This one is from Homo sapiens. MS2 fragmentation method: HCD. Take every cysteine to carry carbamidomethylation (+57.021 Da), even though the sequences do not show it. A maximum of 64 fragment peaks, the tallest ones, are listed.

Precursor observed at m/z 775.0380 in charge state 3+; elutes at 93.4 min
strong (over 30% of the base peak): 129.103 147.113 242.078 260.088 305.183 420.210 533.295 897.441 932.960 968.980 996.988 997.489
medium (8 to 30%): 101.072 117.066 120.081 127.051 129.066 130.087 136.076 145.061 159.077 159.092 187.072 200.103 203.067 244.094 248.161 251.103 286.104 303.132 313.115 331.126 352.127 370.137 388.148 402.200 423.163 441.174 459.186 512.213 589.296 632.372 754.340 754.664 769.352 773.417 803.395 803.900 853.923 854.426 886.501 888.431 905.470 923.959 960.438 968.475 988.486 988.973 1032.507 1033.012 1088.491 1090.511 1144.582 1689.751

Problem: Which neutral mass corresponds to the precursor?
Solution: From (m/z − 1.00728) × 3 we get 2322.092 Da.

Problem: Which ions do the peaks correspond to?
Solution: y1 +K at 147.113, y2 +T at 248.161, y3 +G at 305.183, y4 +N(+0.98) at 420.210, y5 +L at 533.295, y8 +SWV at 905.470, y15 2+ at 803.395, y16 2+ +T at 853.923, y17 2+ +S at 897.441, y18 2+ +A at 932.960, y19 2+ +A at 968.475, y20 2+ +G at 996.988, y21 2+ +A at 1032.507, b2 +GS at 145.061, b3 +D at 260.088, b4 +A at 331.126, b5 +G at 388.148, b6 +A at 459.186, y1-H2O at 129.103, y1-NH3 at 130.087, y4-H2O at 402.200, y18-H2O 2+ at 923.959, b2-H2O at 127.051, b3-H2O at 242.078, b4-H2O at 313.115, b5-H2O at 370.137, b6-H2O at 441.174, b7-H2O at 512.213, a2 at 117.066, a4 at 303.132, parent-NH3 3+ at 769.352, internal-AG-CO at 101.072, internal-AG at 129.066, internal-AS at 159.077, internal-DA at 187.072, internal-AGA at 200.103, internal-SD at 203.067, internal-DAG at 244.094, imm W at 159.092, y15 2+ iso1 at 803.900, y16 2+ iso1 at 854.426, y19 2+ iso1 at 968.980, y20 2+ iso1 at 997.489, y21 2+ iso1 at 1033.012

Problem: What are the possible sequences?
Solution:
#1 GSDAGAASTTARAEGDSWVLN(+0.98)GTK 0.99
Another precursor seems to contribute: DYQEEIAIAQENK, charge 2, m/z 775.88; its peaks: y5 at 589.296, y7 at 773.417, y8 at 886.501, y10 at 1144.582